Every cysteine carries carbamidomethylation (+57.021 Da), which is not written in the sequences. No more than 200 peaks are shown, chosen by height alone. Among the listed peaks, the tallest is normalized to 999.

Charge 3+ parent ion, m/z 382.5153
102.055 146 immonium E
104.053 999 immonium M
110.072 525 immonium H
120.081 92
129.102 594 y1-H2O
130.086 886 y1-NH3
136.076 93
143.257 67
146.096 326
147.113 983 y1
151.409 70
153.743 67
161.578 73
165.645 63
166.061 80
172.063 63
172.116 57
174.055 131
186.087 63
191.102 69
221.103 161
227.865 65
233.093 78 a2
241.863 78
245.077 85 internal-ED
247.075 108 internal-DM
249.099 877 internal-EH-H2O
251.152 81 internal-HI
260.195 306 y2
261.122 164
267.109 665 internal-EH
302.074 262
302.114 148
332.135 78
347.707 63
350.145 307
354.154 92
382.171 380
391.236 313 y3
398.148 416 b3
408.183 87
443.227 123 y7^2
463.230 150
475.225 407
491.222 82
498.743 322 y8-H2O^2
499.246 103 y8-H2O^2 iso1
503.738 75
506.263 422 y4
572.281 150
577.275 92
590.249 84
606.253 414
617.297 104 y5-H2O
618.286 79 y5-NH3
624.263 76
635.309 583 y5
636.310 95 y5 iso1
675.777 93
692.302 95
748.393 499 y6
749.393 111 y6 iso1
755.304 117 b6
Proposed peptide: MEHIEDMIK
How sure: 0.99
Lower-ranked matches: none in contention
Modifications: none | Chemical formula: C48H80N12O16S2 | Calculated mass: 1144.5257 Da | Mass error: -1.4 ppm | Bond coverage: 7 of 8 | Neutral mass: 1144.524 Da

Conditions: The sample under study is from Arabidopsis thaliana. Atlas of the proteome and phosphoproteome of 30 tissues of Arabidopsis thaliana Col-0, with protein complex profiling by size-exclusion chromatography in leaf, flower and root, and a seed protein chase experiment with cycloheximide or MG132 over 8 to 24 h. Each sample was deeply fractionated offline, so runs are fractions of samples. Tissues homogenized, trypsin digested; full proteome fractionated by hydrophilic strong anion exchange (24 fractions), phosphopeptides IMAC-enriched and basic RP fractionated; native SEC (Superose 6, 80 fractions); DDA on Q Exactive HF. Sample details: strain: Columbia-0; genotype: wild type. Enzymatic digestion was performed using trypsin. Fragmentation: HCD; instrument: Q Exactive HF.